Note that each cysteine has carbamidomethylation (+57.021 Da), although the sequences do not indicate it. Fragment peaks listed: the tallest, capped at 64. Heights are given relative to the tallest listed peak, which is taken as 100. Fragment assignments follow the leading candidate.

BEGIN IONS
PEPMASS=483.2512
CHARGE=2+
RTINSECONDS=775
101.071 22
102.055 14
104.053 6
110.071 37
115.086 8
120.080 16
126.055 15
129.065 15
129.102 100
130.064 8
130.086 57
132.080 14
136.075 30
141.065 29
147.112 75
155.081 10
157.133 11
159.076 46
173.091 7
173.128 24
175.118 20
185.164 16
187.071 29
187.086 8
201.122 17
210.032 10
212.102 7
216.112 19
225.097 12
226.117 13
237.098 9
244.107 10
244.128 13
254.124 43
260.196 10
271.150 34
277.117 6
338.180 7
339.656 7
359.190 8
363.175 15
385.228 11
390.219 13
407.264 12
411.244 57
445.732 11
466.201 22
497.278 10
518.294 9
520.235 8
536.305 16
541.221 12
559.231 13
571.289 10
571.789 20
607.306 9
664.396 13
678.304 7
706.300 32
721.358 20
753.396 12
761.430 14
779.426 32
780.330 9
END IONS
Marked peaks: [(147.112, "y1 +K"), (260.196, "y2 +I"), (407.264, "y3 +F"), (536.305, "y4 +E"), (664.396, "y5 +K"), (779.426, "y6 +D"), (390.219, "y6++"), (187.071, "b2 +GE"), (559.231, "b5 +DKE"), (706.300, "b6 +F"), (129.102, "y1-H2O"), (130.086, "y1-NH3"), (518.294, "y4-H2O"), (445.732, "y7-H2O++"), (541.221, "b5-H2O"), (159.076, "a2"), (678.304, "a6"), (520.235, "int DKEF"), (102.055, "imm E"), (120.080, "imm F")]
Best hit: GEDKEFIK
Match probability: 0.99
Mods: none; Molecular formula: C43H68N10O15; Theoretical neutral mass: 964.4866 Da; Share of listed intensity explained: 43%; Backbone bonds with an ion: 6 of 7; Source protein: Multifunctional fusion protein (LOC116293545, A0A6P8HW32); Protein positions: 475-482; Observed mass: 964.488 Da; Specificity: one end was not made by the enzyme; Order taken from the database: G1-E2

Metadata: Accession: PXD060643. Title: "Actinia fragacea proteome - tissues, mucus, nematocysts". Sampled organism(s): Actinia fragacea. Recorded for this sample: extract: SDT buffer protein extract, trypsin digest. Proteolysis was carried out with trypsin. Which instrument? Q Exactive HF.